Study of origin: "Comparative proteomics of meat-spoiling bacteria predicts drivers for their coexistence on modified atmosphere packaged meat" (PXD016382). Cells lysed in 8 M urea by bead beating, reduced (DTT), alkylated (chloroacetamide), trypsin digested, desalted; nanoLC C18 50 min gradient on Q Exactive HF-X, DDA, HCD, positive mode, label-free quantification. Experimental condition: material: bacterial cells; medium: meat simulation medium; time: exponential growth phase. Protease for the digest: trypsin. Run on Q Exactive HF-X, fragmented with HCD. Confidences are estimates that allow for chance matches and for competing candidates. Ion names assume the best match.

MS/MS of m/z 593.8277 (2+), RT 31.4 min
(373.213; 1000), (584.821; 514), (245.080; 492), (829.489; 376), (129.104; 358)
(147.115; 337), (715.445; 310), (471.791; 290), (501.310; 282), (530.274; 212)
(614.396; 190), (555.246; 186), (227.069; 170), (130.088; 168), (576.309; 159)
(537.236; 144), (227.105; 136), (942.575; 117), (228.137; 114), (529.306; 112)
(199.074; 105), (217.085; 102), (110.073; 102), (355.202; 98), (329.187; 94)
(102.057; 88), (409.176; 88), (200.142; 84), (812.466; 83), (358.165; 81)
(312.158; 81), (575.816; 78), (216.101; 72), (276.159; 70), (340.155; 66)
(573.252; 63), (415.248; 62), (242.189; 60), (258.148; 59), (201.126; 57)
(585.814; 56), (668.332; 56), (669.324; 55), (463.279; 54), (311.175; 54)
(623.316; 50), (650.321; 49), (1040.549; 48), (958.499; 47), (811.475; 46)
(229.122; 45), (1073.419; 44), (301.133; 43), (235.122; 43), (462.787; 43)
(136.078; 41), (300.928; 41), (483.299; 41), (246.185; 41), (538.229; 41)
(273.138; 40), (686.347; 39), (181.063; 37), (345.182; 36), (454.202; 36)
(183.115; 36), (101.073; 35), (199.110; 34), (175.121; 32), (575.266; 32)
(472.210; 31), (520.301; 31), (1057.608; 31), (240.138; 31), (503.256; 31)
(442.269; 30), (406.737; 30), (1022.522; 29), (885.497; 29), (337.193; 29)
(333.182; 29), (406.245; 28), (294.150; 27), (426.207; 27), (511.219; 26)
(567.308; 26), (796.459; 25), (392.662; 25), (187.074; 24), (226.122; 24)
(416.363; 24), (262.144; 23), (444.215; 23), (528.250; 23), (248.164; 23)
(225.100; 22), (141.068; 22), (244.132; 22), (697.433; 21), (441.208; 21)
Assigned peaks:
m/z 102.057: a1+
m/z 129.104: y1-H2O+
m/z 130.088: y1-NH3+
m/z 147.115: y1+
m/z 199.110: int(PE-CO)
m/z 200.142: int(LN-CO)
m/z 201.126: int(DL-CO)
m/z 216.101: int(NT)
m/z 217.085: a2+
m/z 227.069: b2-H2O+
m/z 227.105: int(PE)
m/z 228.137: int(LN)
m/z 229.122: int(DL)
m/z 242.189: int(LK)
m/z 245.080: b2+
m/z 258.148: y2-H2O+
m/z 276.159: y2+
m/z 311.175: int(LNT-H2O)
m/z 329.187: int(LNT)
m/z 340.155: b3-H2O+
m/z 355.202: y3-H2O+
m/z 358.165: b3+
m/z 373.213: y3+
m/z 406.245: y7-H2O++
m/z 406.737: y7-NH3++
m/z 415.248: y7++
m/z 442.269: int(LNTL)
m/z 444.215: a4+
m/z 454.202: b4-H2O+
m/z 462.787: y8-H2O++
m/z 463.279: y8-NH3++
m/z 471.791: y8++
m/z 472.210: b4+
m/z 483.299: y4-H2O+
m/z 501.310: y4+
m/z 520.301: y9-H2O++
m/z 529.306: y9++
m/z 555.246: b5-H2O+
m/z 584.821: p-H2O++
m/z 614.396: y5+
m/z 668.332: b6-H2O+
m/z 669.324: b6-NH3+
m/z 686.347: b6+
m/z 697.433: y6-H2O+
m/z 715.445: y6+
m/z 811.475: y7-H2O+
m/z 812.466: y7-NH3+
m/z 829.489: y7+
m/z 942.575: y8+
m/z 1022.522: b9-H2O+
m/z 1057.608: y9+
Sequence: EDLNTLKPEK
How sure: near certain, 99%
Next best: -
Modified residues: none
Chemical formula: C51H87N13O19
Precursor mass error: +14.1 ppm
Matched intensity: 75%
Bonds covered: 9 of 9
Neutral mass: 1185.641 Da